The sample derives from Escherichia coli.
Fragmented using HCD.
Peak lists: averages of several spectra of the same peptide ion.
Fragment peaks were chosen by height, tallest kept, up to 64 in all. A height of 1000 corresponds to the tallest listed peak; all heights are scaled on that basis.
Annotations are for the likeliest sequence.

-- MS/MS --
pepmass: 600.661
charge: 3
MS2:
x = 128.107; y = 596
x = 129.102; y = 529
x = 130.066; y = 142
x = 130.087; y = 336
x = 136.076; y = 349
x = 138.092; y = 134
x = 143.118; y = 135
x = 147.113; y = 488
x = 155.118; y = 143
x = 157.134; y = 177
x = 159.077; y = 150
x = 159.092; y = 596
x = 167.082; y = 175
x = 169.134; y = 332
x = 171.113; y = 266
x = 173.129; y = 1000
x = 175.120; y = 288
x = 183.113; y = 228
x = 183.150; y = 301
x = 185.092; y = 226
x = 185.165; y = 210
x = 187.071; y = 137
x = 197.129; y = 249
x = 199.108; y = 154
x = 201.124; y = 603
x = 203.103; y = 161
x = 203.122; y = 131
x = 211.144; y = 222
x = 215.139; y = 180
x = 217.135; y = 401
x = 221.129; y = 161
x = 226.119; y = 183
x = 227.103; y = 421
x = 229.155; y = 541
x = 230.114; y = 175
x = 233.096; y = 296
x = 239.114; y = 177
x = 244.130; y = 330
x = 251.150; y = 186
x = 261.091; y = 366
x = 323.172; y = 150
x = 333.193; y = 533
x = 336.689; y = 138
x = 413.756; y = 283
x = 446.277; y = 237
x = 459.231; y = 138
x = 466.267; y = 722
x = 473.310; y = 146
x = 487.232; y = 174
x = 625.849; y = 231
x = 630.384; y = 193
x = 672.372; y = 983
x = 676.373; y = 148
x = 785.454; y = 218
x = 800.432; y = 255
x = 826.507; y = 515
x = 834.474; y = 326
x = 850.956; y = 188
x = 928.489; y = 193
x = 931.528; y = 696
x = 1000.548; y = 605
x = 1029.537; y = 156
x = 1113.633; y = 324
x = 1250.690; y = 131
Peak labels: 147.11: y1 +K, 333.19: y2 +W, 446.28: y3 +L, 672.37: y5 +PE, 336.69: y5²⁺, 785.45: y6 +L, 1000.55: y8 +SQ, 1113.63: y9 +L, 1250.69: y10 +H, 625.85: y10²⁺, 676.37: y11²⁺ +T, 850.96: y14²⁺ +TTF, 201.12: b2 +VT, 800.43: b7, 129.10: y1-H2O, 130.09: y1-NH3, 183.11: b2-H2O, 173.13: a2, 487.23: int TFTH, 159.09: immonium W
Putative IDs:
- VTTFTHLSQLPELWK - 0.99
Modified residues: none | Chemical formula: C85H130N20O23 | Calculated mass: 1798.9618 Da | Backbone bonds with an ion: 11 of 14 | Taxon: Escherichia coli